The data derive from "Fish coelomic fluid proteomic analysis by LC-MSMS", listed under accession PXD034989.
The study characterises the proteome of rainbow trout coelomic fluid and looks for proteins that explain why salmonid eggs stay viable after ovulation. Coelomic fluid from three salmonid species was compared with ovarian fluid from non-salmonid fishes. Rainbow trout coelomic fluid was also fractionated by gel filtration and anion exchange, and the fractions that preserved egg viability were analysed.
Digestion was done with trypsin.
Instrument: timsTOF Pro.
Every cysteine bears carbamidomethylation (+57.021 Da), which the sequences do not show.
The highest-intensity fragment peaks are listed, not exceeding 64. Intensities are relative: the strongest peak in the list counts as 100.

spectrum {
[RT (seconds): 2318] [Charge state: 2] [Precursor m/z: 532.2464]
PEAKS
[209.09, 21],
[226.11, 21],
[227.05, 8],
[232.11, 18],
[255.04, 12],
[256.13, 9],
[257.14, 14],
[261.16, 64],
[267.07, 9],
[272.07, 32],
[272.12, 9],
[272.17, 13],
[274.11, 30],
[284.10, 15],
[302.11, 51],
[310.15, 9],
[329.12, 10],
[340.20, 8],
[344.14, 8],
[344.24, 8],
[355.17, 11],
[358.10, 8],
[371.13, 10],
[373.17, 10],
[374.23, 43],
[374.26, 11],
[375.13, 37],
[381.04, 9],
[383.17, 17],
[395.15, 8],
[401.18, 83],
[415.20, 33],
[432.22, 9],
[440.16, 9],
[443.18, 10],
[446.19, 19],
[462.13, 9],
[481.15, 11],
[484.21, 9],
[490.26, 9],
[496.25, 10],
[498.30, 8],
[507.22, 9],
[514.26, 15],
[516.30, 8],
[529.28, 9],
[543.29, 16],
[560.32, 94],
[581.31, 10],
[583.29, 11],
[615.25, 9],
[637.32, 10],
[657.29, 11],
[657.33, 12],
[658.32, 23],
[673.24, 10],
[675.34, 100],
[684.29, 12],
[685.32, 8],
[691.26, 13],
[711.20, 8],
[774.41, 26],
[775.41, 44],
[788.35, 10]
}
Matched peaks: y2 (261.16) | b2-H2O (272.07) | b3-H2O (371.13) | y3 (374.23) | internal CVD (375.13) | internal VDW (401.18) | internal DWL (415.20) | y4-NH3 (543.29) | y4 (560.32) | y5-H2O (657.33) | y5-NH3 (658.32) | y5 (675.34) | y6 (774.41)
Proposed sequence: ECVDWLNK 90% or ECVDWINK 10%
Elemental formula: C46H70N12O15S | Monoisotopic mass: 1062.4804 Da | Explained intensity: 47% | Bond coverage: 5 of 7 | Stretches of unproven order: E1-C2, N7-K8